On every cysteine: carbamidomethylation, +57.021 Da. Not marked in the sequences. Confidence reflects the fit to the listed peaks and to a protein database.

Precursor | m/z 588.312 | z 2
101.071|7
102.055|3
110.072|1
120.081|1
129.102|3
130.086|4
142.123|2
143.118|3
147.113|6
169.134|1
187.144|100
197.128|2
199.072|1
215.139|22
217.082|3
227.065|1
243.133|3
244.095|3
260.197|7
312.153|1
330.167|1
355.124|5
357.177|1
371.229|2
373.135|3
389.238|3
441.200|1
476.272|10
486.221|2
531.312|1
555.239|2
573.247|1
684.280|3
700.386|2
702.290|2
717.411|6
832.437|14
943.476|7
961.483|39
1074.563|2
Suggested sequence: TLEDQLSEIK (0.99)
Mods: none
Chemical formula: C50H86N12O20
Bonds covered: 8 of 9
Observed mass: 1174.609 Da
Ions assigned: 101.07: imm Q, 102.06: imm E, 129.10: y1-H2O, 130.09: y1-NH3, 147.11: y1, 187.14: a2, 197.13: b2-H2O, 199.07: internal SE-H2O, 215.14: b2, 217.08: internal SE, 243.13: internal LE, 244.10: internal DQ, 260.20: y2, 312.15: internal LSE-H2O, 330.17: internal LSE, 355.12: internal EDQ-H2O, 357.18: internal DQL, 371.23: y3-H2O, 373.14: internal EDQ, 389.24: y3, 441.20: b4-H2O, 476.27: y4, 486.22: internal LEDQ, 700.39: y6-NH3, 717.41: y6, 832.44: y7, 943.48: y8-H2O, 961.48: y8, 1074.56: y9

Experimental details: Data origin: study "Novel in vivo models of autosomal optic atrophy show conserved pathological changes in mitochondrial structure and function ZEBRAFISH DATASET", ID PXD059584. The sample was sourced from Danio rerio. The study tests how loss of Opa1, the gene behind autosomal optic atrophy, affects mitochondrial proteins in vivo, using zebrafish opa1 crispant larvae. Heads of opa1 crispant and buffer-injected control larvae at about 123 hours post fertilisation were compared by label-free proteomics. Conditions of this sample: material: larval heads. Proteolysis was carried out with trypsin. Measured on Q Exactive. Charge deconvolution was applied to those fragments whose charge was readable.